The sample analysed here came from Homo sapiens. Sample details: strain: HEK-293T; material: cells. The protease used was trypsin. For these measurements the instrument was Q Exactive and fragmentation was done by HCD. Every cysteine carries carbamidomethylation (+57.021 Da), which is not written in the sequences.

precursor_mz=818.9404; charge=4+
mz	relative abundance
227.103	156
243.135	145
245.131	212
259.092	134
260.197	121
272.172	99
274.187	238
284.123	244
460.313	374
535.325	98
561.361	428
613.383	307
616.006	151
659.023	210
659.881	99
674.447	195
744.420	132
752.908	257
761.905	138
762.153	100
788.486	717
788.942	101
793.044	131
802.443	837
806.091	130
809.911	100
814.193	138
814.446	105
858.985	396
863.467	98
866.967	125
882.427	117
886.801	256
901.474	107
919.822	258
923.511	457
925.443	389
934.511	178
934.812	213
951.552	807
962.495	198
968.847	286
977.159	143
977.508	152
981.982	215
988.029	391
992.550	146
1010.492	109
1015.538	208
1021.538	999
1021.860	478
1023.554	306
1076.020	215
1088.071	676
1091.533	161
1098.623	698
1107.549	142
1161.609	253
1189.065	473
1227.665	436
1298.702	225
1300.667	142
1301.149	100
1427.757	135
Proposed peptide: HGKLVINKDLAEEGVLEEAEFYNITSLIK
Assignment confidence: very high, 99%
Mods: none
Chemical formula: C148H238N36O47
Calculated monoisotopic mass: 3271.7340 Da
Matched intensity: 51%
Bond coverage: 14 of 28
Organism: Homo sapiens
Fragment ions: 243.14 [internal-LE]; 259.09 [internal-EE]; 260.20 [y2]; 460.31 [y4]; 561.36 [y5]; 616.01 [b17^3+]; 659.02 [b18^3+]; 659.88 [b12^2+]; 674.45 [y6]; 752.91 [b14^2+]; 788.49 [y7]; 802.44 [b15^2+]; 814.45 [p-18^4+]; 858.99 [b16^2+]; 923.51 [b17^2+]; 951.55 [y8]; 988.03 [b18^2+]; 1023.55 [b19^2+]; 1088.07 [b20^2+]; 1098.62 [y9]; 1161.61 [b21^2+]; 1227.67 [y10]; 1298.70 [y11]; 1427.76 [y12]